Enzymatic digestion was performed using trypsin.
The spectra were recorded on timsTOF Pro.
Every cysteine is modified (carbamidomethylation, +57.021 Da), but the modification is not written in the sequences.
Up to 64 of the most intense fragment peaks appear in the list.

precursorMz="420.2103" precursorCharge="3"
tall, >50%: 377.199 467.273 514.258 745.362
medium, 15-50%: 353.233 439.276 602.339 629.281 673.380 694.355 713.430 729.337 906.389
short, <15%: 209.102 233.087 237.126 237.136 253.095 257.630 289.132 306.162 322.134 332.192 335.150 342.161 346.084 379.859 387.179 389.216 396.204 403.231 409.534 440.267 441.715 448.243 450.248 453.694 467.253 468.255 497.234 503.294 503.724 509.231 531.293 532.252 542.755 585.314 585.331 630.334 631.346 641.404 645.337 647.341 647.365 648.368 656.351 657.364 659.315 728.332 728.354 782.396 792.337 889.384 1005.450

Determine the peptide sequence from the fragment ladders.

For the precursor at m/z 420.2103 in charge state 3+, the neutral mass is 1257.609 Da.

The y-ion series, read from the C-terminus, with a start of 19.018 (water plus a proton):
y2 306.162: +287.144 = a gap that may be M + R, or T + W (this step gives no order)
y3 377.199: +71.037 = A
y4 514.258: +137.059 = H
y5 629.281: +115.023 = D
y6 792.337: +163.056 = Y
y7 906.389: +114.052 = N
y8 1005.450: +99.061 = V
Remaining mass between the last y ion and MH+: 253.17 = a gap that may be P + R (this step gives no order)

b series, read from the N-terminus, starting from a proton (1.007):
b 353.233: +352.226 = residues left unassigned
b 467.273: +114.040 = N
b 630.334: +163.061 = Y
b 745.362: +115.028 = D

Together the steps give <gap 253.17>VNYDHA<gap 287.144>, with each open stretch written as its mass.

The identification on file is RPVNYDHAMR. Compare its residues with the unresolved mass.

- RP: calculated 253.154, observed 253.17
- MR: calculated 287.142, observed 287.144
The peptide's calculated mass is 1257.604 Da.

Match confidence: 99%
Peak identities:
| m/z | ion |
|---|---|
| 209.102 | int. HA |
| 237.136 | b2-NH3 |
| 253.095 | int. DH |
| 257.630 | y4(2+) |
| 289.132 | y2-NH3 |
| 306.162 | y2 |
| 353.233 | b3 |
| 377.199 | y3 |
| 439.276 | a4 |
| 441.715 | b7(2+) |
| 450.248 | b4-NH3 |
| 453.694 | y7(2+) |
| 467.273 | b4 |
| 497.234 | y4-NH3 |
| 514.258 | y4 |
| 542.755 | b9(2+) |
| 602.339 | a5 |
| 629.281 | y5 |
| 630.334 | b5 |
| 728.332 | b6-NH3 |
| 745.362 | b6 |
| 792.337 | y6 |
| 906.389 | y7 |
| 1005.450 | y8 |